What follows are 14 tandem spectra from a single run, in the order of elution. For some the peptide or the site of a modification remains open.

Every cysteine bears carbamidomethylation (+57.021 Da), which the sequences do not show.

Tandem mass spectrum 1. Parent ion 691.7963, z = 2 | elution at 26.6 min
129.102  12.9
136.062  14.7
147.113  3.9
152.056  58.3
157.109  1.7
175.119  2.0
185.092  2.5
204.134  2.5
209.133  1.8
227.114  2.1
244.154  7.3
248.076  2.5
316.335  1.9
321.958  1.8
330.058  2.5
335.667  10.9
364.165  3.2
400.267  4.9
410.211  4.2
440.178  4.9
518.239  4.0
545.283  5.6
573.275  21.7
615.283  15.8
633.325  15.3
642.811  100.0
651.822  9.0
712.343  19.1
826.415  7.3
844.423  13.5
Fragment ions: 129.10 y1-H2O+ | 147.11 y1+ | 185.09 internal SP | 204.13 y2+ | 227.11 b2-NH3+ | 335.67 b6-H3PO4++ | 364.17 y3+ | 410.21 b4-H3PO4+ | 518.24 y5+ | 573.28 b5-H3PO4+ | 642.81 parent-H3PO4++ | 712.34 y7+
Peptide: RSPS[Phospho]YPPPGCGK - about even; else RS[Phospho]PSYPPPGCGK - about even
Source protein: Protein mono-ADP-ribosyltransferase PARP8 (PARP8, Q8N3A8)
Location: 288-299

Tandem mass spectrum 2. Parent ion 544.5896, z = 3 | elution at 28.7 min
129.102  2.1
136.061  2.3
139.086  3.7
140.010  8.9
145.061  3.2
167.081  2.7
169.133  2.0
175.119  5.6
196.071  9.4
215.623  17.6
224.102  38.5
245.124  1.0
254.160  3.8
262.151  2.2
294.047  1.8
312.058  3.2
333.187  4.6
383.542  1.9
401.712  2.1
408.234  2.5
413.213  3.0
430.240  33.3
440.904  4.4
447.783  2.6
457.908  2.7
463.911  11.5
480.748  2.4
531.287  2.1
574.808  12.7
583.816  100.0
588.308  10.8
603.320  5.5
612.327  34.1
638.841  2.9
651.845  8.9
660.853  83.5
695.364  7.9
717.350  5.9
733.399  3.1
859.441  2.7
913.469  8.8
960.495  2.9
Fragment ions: 145.06 b2+ | 175.12 y1+ | 215.62 y4++ | 245.12 y2-NH3+ | 254.16 internal PR | 262.15 y2+ | 294.05 b3-H2O+ | 312.06 b3+ | 333.19 y3+ | 408.23 internal PGPR | 413.21 y4-NH3+ | 430.24 y4+ | 440.90 y13+++ | 531.29 y5+ | 574.81 y11-H2O++ | 583.82 y11++ | 588.31 y6+ | 603.32 y12-H2O++ | 612.33 y12++ | 651.85 y13-H2O++ | 660.85 y13++ | 695.36 y14-H3PO4++ | 717.35 y7+ | 913.47 y9+
Peptide: GSS[Phospho]PGPRPVEGTPASR - almost certain
Mods: phosphorylation on S3
Elemental formula: C64H107N22O26P
Intensity explained: 78%
Source protein: Chromatin assembly factor 1 subunit B (CHAF1B, Q13112)
Location: 408-423

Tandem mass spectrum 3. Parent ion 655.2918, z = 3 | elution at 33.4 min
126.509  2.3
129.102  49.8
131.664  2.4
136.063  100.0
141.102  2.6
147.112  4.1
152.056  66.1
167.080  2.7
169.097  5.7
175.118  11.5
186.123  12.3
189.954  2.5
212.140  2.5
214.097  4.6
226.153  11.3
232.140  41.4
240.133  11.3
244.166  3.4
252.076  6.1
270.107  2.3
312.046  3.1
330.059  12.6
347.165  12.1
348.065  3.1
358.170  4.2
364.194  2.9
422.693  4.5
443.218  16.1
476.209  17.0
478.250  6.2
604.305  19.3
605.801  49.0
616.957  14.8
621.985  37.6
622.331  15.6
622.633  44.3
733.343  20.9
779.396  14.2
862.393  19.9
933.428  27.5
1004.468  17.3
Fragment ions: 169.10 b2-NH3+ | 175.12 y1+ | 186.12 b2+ | 232.14 y2+ | 347.17 y3+ | 358.17 y6-H2O++ | 422.69 y7-H2O++ | 476.21 y4+ | 604.31 y5+ | 622.63 parent-H3PO4+++ | 733.34 y6+ | 779.40 b7+ | 862.39 y7+ | 933.43 y8+ | 1004.47 y9+
Peptide: KGSITEYT[Phospho]AAEEKEDGR - less likely; else KGSITEY[Phospho]TAAEEKEDGR - less likely; else KGS[Phospho]ITEYTAAEEKEDGR - less likely; else KGSIT[Phospho]EYTAAEEKEDGR - less likely
Source protein: BCL2/adenovirus E1B 19 kDa protein-interacting protein 2 (BNIP2, Q12982)
Location: 112-128

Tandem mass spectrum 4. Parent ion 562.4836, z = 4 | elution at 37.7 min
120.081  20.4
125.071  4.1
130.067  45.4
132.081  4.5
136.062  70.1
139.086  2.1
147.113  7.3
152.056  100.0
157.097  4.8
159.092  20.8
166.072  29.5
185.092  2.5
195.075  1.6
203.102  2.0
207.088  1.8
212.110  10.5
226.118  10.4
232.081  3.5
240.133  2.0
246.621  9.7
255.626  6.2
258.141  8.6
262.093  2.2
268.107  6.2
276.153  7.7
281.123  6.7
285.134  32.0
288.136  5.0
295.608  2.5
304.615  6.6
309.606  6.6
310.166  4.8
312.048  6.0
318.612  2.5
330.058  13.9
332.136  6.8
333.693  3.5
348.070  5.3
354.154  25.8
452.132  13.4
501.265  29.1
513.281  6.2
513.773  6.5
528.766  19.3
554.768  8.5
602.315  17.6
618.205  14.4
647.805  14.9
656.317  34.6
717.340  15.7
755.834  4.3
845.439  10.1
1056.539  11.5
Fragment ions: 120.08 immonium F | 130.07 y2-NH3++ | 147.11 y1+ | 157.10 internal PS-CO | 159.09 immonium W | 185.09 internal PS | 203.10 internal TT | 226.12 internal PQ | 258.14 y2-H2O+ | 276.15 y2+ | 285.13 b2+ | 288.14 internal TW | 309.61 b5-H2O++ | 318.61 b5++ | 354.15 b3-H3PO4+ | 452.13 b3+ | 501.27 y4+ | 528.77 y9++ | 602.32 y5+ | 618.21 b5-H2O+ | 656.32 y11-H3PO4++ | 717.34 y6+ | 755.83 y12++ | 845.44 y7+ | 1056.54 y9+
Peptide: FHS[Phospho]PSTTWS[Phospho]PNKDTPQEK - highly likely
Mods: phosphorylation on S3 and phosphorylation on S9
Elemental formula: C92H137N25O37P2
Intensity explained: 52%
Source protein: Protein SCAF11 (SCAF11, Q99590)
Location: 794-811

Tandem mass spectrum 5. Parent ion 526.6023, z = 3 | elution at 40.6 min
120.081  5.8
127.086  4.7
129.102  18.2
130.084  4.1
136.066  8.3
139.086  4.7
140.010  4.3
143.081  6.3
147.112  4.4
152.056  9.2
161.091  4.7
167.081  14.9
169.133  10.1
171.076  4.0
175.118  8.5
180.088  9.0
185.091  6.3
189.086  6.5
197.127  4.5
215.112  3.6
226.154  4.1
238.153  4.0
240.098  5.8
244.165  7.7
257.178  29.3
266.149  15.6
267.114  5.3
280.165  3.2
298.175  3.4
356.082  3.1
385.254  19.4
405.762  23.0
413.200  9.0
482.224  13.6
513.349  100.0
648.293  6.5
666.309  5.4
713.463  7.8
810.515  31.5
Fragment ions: 129.10 y1-H2O+ | 130.08 y1-NH3+ | 147.11 y1+ | 161.09 a2+ | 167.08 internal PS-H2O | 169.13 internal PV-CO | 171.08 b2-H2O+ | 185.09 internal PS | 189.09 b2+ | 197.13 internal PV | 257.18 y4++ | 280.17 internal PVT-H2O | 298.18 internal PVT | 356.08 b3+ | 405.76 y7++ | 413.20 internal PVTD | 513.35 y4+ | 713.46 y6+ | 810.52 y7+
Peptide: STS[Phospho]PVTDPSIPIRK - more likely than not; else S[Phospho]TSPVTDPSIPIRK - less likely; else ST[Phospho]SPVTDPSIPIRK - less likely
Source protein: ETS-related transcription factor Elf-4 (ELF4, Q99607)
Location: 186-199

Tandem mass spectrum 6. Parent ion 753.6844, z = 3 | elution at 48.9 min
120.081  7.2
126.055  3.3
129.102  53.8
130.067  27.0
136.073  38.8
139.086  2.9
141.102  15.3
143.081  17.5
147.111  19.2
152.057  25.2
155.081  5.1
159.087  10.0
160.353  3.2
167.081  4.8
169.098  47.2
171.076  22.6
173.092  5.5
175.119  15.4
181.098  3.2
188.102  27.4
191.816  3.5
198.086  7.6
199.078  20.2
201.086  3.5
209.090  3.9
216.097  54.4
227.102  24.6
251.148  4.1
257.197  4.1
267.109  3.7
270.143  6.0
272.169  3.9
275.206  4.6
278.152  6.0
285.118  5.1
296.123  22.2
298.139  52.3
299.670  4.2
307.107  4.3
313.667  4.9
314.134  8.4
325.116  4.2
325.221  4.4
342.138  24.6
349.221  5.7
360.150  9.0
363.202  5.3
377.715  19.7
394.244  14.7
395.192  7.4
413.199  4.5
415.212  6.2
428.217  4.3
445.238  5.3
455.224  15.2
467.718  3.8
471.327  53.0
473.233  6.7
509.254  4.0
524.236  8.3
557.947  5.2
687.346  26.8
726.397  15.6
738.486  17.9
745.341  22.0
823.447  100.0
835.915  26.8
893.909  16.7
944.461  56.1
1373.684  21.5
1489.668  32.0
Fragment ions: 129.10 y1-H2O+ | 147.11 y1+ | 188.10 a2+ | 198.09 b2-H2O+ | 216.10 b2+ | 278.15 y2+ | 285.12 b3-H2O+ | 296.12 internal PES-H2O | 298.14 internal PAE | 314.13 internal PES | 342.14 b4-H2O+ | 360.15 b4+ | 395.19 internal PAEP | 413.20 internal PESV | 415.21 y3+ | 445.24 a5+ | 455.22 b5-H2O+ | 473.23 b5+ | 524.24 internal PAEPE | 726.40 y6+ | 745.34 y13++ | 823.45 y7+ | 893.91 y16++ | 1489.67 y13+
Peptide: NTSGLPAEPESVSS[Phospho]PPTLHMK - about even; else NTSGLPAEPESVS[Phospho]SPPTLHMK - less likely; else NTSGLPAEPES[Phospho]VSSPPTLHMK - less likely
Source protein: MAX gene-associated protein (MGA, Q8IWI9)
Location: 2950-2970

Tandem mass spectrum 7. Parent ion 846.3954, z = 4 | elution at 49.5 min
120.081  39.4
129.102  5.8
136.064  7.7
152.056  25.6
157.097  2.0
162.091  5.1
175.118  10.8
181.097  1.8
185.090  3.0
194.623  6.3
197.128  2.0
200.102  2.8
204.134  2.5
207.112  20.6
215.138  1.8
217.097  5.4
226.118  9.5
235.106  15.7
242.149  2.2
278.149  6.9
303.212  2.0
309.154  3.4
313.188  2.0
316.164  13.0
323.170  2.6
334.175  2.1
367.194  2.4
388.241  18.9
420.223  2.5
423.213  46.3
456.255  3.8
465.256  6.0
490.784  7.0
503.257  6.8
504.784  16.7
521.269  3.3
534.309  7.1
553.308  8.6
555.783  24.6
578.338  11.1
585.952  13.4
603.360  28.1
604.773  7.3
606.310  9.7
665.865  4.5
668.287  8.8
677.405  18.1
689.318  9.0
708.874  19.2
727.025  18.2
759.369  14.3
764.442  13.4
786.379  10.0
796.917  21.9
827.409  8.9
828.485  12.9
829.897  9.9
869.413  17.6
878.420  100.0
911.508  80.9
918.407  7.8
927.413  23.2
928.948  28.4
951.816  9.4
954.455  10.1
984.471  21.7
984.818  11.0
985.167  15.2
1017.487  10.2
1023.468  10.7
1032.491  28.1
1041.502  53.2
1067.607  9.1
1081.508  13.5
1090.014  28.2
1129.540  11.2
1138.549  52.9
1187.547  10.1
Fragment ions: 120.08 immonium F | 157.10 internal PS-CO | 175.12 y1+ | 185.09 internal PS | 194.62 y3++ | 197.13 internal PV | 207.11 a2+ | 215.14 internal LT | 217.10 b2-H2O+ | 226.12 internal PQ | 235.11 b2+ | 316.16 b3-H2O+ | 323.17 internal PPQ | 334.18 b3+ | 388.24 y3+ | 420.22 internal PPPQ | 423.21 y8++ | 456.26 b8-H3PO4++ | 504.78 b9-H3PO4++ | 521.27 internal PPPQT | 553.31 b10-H3PO4++ | 555.78 y11-H3PO4++ | 603.36 b5+ | 604.77 y11++ | 606.31 y12-H3PO4++ | 665.87 b12-H3PO4++ | 786.38 y15-H3PO4++ | 827.41 y8-H2O+ | 829.90 y16-H3PO4++ | 878.42 y17-H3PO4++ | 911.51 b8-H3PO4+ | 918.41 y17-H2O++ | 927.41 y17++ | 928.95 y18-H3PO4++ | 1041.50 y20-H3PO4++ | 1138.55 y22-H3PO4++ | 1187.55 y22++
Peptide: FSVIRPQT[Phospho]PPPQTPSSCLTPVS[Phospho]PGTSDGRR - highly likely
Mods: phosphorylation on T8 and phosphorylation on S22
Elemental formula: C138H226N42O51P2S
Intensity explained: 60%
Source protein: Structure-specific endonuclease subunit SLX4 (SLX4, Q8IY92)
Location: 1308-1337

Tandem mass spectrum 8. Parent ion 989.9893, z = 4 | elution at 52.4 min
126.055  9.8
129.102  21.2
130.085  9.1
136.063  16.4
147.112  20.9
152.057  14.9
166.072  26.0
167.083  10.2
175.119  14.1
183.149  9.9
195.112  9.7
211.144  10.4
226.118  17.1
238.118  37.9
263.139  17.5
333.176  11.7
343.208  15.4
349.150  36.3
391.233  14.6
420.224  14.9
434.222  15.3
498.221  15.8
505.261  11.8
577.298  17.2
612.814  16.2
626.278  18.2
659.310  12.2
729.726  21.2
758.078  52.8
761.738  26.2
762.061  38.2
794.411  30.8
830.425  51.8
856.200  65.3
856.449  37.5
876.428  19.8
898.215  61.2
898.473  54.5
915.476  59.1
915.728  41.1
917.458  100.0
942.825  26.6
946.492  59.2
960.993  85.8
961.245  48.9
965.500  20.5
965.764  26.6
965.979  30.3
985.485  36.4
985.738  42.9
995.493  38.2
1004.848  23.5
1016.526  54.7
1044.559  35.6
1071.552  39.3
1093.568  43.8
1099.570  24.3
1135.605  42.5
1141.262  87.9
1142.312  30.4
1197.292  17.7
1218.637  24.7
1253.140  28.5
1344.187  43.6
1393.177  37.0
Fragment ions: 129.10 y1-H2O+ | 130.09 y1-NH3+ | 147.11 y1+ | 333.18 y3+ | 434.22 y4+ | 505.26 y5+ | 577.30 y11++ | 612.81 y12++ | 758.08 y22+++ | 830.43 y8+ | 898.22 y35++++ | 898.47 y35++++ isotope | 917.46 y9+ | 942.83 y27+++ | 965.50 parent-H3PO4++++ | 985.49 parent-H2O++++ | 985.74 parent-NH3++++ | 1004.85 y29+++ | 1016.53 y10+ | 1071.55 y21-NH3++ | 1141.26 y33+++ | 1197.29 y35+++
Peptide: EAS[Phospho]PAPLAQGEPGREDLPTRLPALGEAHVSPEVATADK - highly likely
Mods: phosphorylation on S3
Elemental formula: C167H271N48O61P
Intensity explained: 39%
Source protein: PHD and RING finger domain-containing protein 1 (PHRF1, Q9P1Y6)
Location: 1200-1237

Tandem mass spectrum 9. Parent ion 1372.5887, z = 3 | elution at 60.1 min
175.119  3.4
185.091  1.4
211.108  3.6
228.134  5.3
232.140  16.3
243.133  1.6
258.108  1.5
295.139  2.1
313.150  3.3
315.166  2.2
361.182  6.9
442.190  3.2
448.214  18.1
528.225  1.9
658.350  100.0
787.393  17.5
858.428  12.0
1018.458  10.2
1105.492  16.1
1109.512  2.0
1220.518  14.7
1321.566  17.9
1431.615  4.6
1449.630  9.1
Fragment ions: 175.12 y1+ | 185.09 internal SP | 211.11 b2-NH3+ | 228.13 b2+ | 232.14 y2+ | 243.13 internal LE | 258.11 internal QE | 295.14 internal PSQ-H2O | 313.15 internal PSQ | 315.17 b3+ | 361.18 y3+ | 442.19 internal PSQE | 448.21 y4+ | 658.35 y6+ | 787.39 y7+ | 858.43 y8+ | 1018.46 y9+ | 1105.49 y10+ | 1109.51 b11-NH3+ | 1220.52 y11+ | 1321.57 y12+ | 1431.62 y13-H2O+ | 1449.63 y13+
Peptide: NLSPSQEEAGLEDGVSGEIS[Phospho]DTELEQTDSCAEPLSEGR - less likely; else NLSPSQEEAGLEDGVS[Phospho]GEISDTELEQTDSCAEPLSEGR - less likely; else NLSPS[Phospho]QEEAGLEDGVSGEISDTELEQTDSCAEPLSEGR - less likely; else NLSPSQEEAGLEDGVSGEISDT[Phospho]ELEQTDSCAEPLSEGR - less likely
Source protein: Poly(A)-specific ribonuclease PARN (PARN, O95453)
Location: 568-605

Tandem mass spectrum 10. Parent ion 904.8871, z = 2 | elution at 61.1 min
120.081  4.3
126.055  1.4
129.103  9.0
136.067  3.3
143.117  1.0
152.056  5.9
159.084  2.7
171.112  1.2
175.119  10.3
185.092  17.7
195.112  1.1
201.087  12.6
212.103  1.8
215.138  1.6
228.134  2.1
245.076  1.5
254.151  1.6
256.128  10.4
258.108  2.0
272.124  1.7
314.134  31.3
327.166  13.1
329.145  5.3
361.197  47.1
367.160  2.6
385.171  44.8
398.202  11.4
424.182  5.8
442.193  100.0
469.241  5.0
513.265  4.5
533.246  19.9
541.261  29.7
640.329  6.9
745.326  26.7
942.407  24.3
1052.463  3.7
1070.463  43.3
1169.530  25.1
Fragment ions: 175.12 y1+ | 185.09 b2+ | 314.13 b3+ | 367.16 b4-H2O+ | 385.17 b4+ | 513.27 b5+
Peptide: SPEAKS[Phospho]PLQSQPHS[Phospho]R - about even; else SPEAKS[Phospho]PLQS[Phospho]QPHSR - about even
Source protein: Ena/VASP-like protein (EVL, Q9UI08)
Location: 349-363

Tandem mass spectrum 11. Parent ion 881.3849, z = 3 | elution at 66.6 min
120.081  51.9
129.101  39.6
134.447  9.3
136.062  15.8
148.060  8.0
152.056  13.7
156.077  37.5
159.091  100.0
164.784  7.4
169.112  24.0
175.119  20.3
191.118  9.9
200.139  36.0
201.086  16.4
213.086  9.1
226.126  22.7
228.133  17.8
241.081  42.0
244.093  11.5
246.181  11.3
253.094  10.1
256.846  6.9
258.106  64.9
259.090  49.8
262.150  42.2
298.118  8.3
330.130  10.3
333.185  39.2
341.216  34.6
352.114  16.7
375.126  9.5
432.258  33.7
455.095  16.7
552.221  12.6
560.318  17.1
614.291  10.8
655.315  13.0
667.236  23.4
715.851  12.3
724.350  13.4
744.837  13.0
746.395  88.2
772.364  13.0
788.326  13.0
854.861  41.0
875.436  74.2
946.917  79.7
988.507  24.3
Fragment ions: 159.09 immonium W | 175.12 y1+ | 262.15 y2+ | 330.13 internal EAE | 333.19 y3+ | 432.26 y4+ | 560.32 y5+ | 655.32 b5+ | 724.35 b6-H3PO4+ | 746.40 y6+ | 875.44 y7+ | 988.51 y8+
Peptide: [Acetyl]-MDRPLS[Phospho]SSAEAEEELEWQVASR - about even; else [Acetyl]-MDRPLSS[Phospho]SAEAEEELEWQVASR - less likely; else [Acetyl]-MDRPLSSS[Phospho]AEAEEELEWQVASR - less likely
Source protein: Protein ITPRID2 (ITPRID2, P28290)
Location: 1-22

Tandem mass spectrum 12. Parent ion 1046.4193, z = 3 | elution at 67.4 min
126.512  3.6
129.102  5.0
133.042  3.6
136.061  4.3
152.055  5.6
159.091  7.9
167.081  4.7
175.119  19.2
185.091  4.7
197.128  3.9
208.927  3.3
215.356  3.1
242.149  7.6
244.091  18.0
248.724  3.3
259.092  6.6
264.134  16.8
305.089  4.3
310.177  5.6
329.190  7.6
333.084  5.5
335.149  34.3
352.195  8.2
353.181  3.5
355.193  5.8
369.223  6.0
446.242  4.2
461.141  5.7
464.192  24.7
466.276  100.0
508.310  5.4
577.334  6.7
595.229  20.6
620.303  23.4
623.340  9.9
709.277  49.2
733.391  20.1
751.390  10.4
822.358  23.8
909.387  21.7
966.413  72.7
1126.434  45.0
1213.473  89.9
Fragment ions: 133.04 immonium C(cam) | 167.08 internal PS-H2O | 175.12 y1+ | 185.09 internal PS | 242.15 internal QL | 244.09 b3-H3PO4+ | 305.09 internal SCG | 333.08 internal GCD | 335.15 y2+ | 464.19 y3+ | 508.31 internal PPSLL | 595.23 y4+ | 623.34 internal PPSLLD | 709.28 y5+ | 751.39 b8-H3PO4+ | 822.36 y6+ | 909.39 y7+ | 966.41 y8+ | 1126.43 y9+ | 1213.47 y10+
Peptide: SSS[Phospho]PPSLLDQLQMGCDGASCGSLNMECR - about even; else SSSPPS[Phospho]LLDQLQMGCDGASCGSLNMECR - less likely; else S[Phospho]SSPPSLLDQLQMGCDGASCGSLNMECR - less likely; else SS[Phospho]SPPSLLDQLQMGCDGASCGSLNMECR - less likely
Source protein: Peroxisome proliferator-activated receptor delta (PPARD, Q03181)
Location: 48-75

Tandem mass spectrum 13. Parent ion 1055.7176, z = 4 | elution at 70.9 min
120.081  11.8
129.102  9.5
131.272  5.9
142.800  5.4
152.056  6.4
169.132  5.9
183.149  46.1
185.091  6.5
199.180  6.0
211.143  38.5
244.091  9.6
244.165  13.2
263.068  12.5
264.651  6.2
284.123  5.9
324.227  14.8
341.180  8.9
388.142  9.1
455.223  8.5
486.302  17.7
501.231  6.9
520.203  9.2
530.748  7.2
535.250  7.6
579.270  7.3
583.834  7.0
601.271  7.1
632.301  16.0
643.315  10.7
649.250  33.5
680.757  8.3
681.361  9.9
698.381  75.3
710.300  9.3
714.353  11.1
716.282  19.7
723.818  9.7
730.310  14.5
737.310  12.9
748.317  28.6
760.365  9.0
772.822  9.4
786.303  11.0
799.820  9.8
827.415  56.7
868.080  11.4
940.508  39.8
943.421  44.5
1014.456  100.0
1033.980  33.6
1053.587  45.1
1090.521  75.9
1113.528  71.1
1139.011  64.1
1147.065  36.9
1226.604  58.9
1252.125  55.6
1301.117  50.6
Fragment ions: 129.10 y1-H2O+ | 244.17 y2+ | 263.07 b2+ | 284.12 internal DAP | 324.23 internal PII | 341.18 y3-NH3+ | 388.14 internal GSQD | 455.22 internal PDKN | 486.30 y4+ | 520.20 b5+ | 583.83 y10++ | 649.25 b6+ | 681.36 y6-NH3+ | 698.38 y6+ | 730.31 b7-H2O+ | 748.32 b7+ | 827.42 y7+ | 940.51 y8+ | 1053.59 y9+ | 1301.12 y22-H3PO4++
Peptide: M[Oxidation]DTGVEVSDIGSQDAPIILS[Phospho]DS[Phospho]EEEEMIILEPDKNPK - more likely than not; else M[Oxidation]DTGVEVSDIGS[Phospho]QDAPIILS[Phospho]DSEEEEMIILEPDKNPK - less likely

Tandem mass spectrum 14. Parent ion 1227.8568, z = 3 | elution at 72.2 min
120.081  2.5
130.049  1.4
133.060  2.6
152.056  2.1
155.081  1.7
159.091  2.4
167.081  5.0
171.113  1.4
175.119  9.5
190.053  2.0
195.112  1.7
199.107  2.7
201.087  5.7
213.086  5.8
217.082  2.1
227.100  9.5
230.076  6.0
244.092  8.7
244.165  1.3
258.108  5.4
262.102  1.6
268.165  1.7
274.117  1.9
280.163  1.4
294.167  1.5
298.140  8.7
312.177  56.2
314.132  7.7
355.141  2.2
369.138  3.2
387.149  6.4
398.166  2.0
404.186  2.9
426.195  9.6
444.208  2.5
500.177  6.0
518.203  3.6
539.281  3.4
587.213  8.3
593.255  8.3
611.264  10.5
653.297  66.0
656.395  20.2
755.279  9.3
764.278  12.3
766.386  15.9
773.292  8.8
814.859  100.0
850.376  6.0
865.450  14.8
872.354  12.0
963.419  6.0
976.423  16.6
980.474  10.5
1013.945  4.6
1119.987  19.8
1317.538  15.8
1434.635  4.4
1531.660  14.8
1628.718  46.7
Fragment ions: 159.09 immonium W | 171.11 internal TP-CO | 175.12 y1+ | 195.11 internal PP | 199.11 internal TP | 201.09 internal EA | 213.09 internal PD | 217.08 internal SE | 227.10 internal PE | 258.11 b3-H2O+ | 294.17 y2-H2O+ | 298.14 internal PEA | 312.18 y2+ | 314.13 internal PDT | 355.14 internal PPC | 387.15 b4-H2O+ | 518.20 internal PPCY | 611.26 internal PDTPEA | 653.30 y5+ | 766.39 y6+ | 814.86 y13++ | 850.38 y14++ | 865.45 y7+ | 963.42 y16++ | 980.47 y8+ | 1013.95 y17++ | 1119.99 y19++ | 1531.66 y12+ | 1628.72 y13+
Peptide: TSSEMS[Phospho]WVDLNIPDTPEAPPCYMDVIPEDHR - about even; else TSS[Phospho]EMSWVDLNIPDTPEAPPCYMDVIPEDHR - less likely; else TS[Phospho]SEMSWVDLNIPDTPEAPPCYMDVIPEDHR - less likely; else T[Phospho]SSEMSWVDLNIPDTPEAPPCYMDVIPEDHR - less likely
Source protein: Thioredoxin-interacting protein (TXNIP, Q9H3M7)
Location: 313-343

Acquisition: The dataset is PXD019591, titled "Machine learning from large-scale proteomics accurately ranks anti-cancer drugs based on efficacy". Organism: Homo sapiens. The sample: material: cancer cell line. Digestion: trypsin. Measured on Q Exactive Plus.